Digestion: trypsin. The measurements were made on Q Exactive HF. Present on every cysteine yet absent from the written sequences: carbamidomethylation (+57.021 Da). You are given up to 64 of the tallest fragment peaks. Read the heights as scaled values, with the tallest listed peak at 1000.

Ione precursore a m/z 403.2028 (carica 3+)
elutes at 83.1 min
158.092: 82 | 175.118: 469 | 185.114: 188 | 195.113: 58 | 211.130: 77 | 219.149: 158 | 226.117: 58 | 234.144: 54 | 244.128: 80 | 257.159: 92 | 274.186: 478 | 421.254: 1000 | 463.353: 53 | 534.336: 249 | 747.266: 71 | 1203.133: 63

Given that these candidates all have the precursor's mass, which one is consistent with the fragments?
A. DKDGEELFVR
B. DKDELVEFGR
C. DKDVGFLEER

DKDGEELFVR, candidate A. The b and y ion matches total 6 for A, 2 for B and 2 for C.

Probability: 0.99
Ions assigned: 158.092 = y1-17 | 175.118 = y1 | 211.130 = y3(2+) | 226.117 = b2-18 | 244.128 = b2 | 257.159 = y2-17 | 274.186 = y2 | 421.254 = y3 | 534.336 = y4